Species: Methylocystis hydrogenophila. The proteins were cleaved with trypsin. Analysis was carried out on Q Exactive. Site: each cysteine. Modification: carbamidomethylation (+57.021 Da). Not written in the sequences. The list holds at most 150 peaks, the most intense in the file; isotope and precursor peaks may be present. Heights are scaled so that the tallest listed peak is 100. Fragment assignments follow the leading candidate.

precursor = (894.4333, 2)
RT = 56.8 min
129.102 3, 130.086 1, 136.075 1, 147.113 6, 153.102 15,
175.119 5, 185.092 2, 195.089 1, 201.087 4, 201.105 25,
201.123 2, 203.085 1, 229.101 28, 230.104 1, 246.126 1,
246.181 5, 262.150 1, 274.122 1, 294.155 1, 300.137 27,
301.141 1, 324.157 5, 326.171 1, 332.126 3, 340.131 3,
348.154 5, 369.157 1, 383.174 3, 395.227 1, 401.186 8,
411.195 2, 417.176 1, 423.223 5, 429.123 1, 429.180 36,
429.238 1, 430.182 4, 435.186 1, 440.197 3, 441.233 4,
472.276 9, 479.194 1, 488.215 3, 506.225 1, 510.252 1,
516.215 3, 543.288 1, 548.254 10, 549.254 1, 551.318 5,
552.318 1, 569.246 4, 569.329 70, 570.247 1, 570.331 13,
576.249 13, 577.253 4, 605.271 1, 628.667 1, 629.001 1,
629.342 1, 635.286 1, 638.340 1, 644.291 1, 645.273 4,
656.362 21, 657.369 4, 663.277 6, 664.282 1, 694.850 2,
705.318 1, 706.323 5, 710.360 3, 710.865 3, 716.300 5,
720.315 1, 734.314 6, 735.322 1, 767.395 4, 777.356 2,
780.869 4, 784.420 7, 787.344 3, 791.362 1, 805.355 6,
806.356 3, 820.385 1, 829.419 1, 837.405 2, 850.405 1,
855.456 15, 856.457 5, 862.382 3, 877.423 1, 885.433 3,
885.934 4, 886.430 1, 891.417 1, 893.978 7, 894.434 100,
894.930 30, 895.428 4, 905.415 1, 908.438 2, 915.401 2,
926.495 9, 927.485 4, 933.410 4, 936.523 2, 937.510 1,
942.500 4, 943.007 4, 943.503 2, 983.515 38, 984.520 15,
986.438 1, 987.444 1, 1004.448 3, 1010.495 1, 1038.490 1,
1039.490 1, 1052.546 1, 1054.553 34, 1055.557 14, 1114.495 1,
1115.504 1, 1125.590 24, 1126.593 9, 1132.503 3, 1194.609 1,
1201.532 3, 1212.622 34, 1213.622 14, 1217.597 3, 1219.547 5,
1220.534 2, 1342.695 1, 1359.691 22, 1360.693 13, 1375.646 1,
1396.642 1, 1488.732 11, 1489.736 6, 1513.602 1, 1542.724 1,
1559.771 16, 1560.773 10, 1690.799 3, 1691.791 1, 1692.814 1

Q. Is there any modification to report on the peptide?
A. None to report.

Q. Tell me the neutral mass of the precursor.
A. The m/z less the proton mass (1.00728), all multiplied by 2, is 1786.852 Da.

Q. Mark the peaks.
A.
147.113	y1 +K
246.181	y2 +V
472.276	y4 +PE
569.329	y5 +P
656.362	y6 +S
784.420	y7 +Q
855.456	y8 +A
926.495	y9 +A
983.515	y10 +G
1054.553	y11 +A
1125.590	y12 +A
1212.622	y13 +S
1359.691	y14 +F
1488.732	y15 +E
1559.771	y16 +A
1690.799	y17 +M
229.101	b2 +PM
300.137	b3 +A
429.180	b4 +E
576.249	b5 +F
663.277	b6 +S
734.314	b7 +A
805.355	b8 +A
862.382	b9 +G
933.410	b10 +A
1004.448	b11 +A
1132.503	b12 +Q
1219.547	b13 +S
129.102	y1-H2O
130.086	y1-NH3
551.318	y5-H2O
767.395	y7-NH3
1194.609	y13-H2O
645.273	b6-H2O
716.300	b7-H2O
787.344	b8-H2O
915.401	b10-H2O
986.438	b11-H2O
1114.495	b12-H2O
1201.532	b13-H2O
201.105	a2
401.186	a4
548.254	a5
635.286	a6
706.323	a7
777.356	a8
905.415	a10
885.433	parent-H2O 2+
894.434	parent 2+
185.092	int SP
201.087	int AE
203.085	int MA
324.157	int PPE
326.171	int PEV
332.126	int MAE
348.154	int AEF
423.223	int PPEV
435.186	int AEFS
479.194	int MAEF
230.104	b2 M+1
301.141	b3 M+1
430.182	b4 M+1
549.254	a5 M+1
552.318	y5-H2O M+1
570.331	y5 M+1
577.253	b5 M+1
657.369	y6 M+1
664.282	b6 M+1
735.322	b7 M+1
806.356	b8 M+1
856.457	y8 M+1
885.934	parent-H2O 2+ M+1
886.430	parent-H2O 2+ M+2
894.930	parent 2+ M+1
895.428	parent 2+ M+2
984.520	y10 M+1
987.444	b11-H2O M+1
1055.557	y11 M+1
1115.504	b12-H2O M+1
1126.593	y12 M+1
1213.622	y13 M+1
1360.693	y14 M+1
1489.736	y15 M+1
1560.773	y16 M+1
1691.791	y17 M+1

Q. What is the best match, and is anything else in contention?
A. {"PMAEFSAAGAAQSPPEVK": 0.99}

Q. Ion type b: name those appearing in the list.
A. b2, b3, b4, b5, b6, b7, b8, b9, b10, b11, b12 and b13.

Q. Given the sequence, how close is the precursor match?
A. The error is -2.2 ppm, given a calculated m/z of 894.4353.